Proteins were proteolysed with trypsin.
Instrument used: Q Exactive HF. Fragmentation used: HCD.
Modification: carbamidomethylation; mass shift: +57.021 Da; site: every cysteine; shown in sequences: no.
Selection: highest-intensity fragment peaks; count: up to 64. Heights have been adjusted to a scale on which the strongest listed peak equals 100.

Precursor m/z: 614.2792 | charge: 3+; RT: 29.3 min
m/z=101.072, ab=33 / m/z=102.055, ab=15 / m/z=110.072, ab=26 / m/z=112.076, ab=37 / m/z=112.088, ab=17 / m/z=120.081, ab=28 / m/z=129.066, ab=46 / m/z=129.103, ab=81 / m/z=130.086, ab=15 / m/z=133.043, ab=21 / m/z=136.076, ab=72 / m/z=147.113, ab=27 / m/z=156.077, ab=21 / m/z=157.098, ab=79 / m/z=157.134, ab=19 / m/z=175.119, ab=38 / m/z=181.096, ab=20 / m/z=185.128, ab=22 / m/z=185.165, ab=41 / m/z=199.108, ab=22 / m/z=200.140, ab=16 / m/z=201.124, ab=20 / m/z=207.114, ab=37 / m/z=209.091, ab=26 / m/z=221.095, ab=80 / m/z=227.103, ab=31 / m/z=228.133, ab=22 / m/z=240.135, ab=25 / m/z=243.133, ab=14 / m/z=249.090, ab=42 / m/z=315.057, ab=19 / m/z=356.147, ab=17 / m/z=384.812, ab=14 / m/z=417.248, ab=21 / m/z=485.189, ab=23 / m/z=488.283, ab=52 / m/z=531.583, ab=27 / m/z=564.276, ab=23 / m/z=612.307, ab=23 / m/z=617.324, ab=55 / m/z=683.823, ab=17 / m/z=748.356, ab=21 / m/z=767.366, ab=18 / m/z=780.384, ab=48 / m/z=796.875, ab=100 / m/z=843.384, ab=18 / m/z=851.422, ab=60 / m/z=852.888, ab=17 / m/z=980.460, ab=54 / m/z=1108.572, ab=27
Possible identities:
  M[Oxidation]TPEEEKEAYEALER	very high
PTMs: oxidation on M1; Chemical formula: C77H121N19O31S; Theoretical neutral mass: 1839.8197 Da; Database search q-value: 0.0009; Observed mass: 1839.816 Da; Residues whose order the peaks leave open: M1-T2, L13-E14
Labelled peaks:
  102.055 immonium E
  112.088 immonium R-NH3
  136.076 immonium Y
  157.134 internal-AL-CO
  175.119 y1
  181.096 internal-TP-H2O
  185.128 internal-AL
  199.108 internal-TP
  209.091 internal-PE-H2O
  221.095 a2
  227.103 internal-PE
  243.133 internal-LE
  249.090 b2
  356.147 internal-PEE
  417.248 y3
  485.189 internal-PEEE
  488.283 y4
  531.583 y13³⁺
  617.324 y5
  683.823 y11²⁺
  748.356 y12²⁺
  780.384 y6
  796.875 y13²⁺
  851.422 y7
  980.460 y8
  1108.572 y9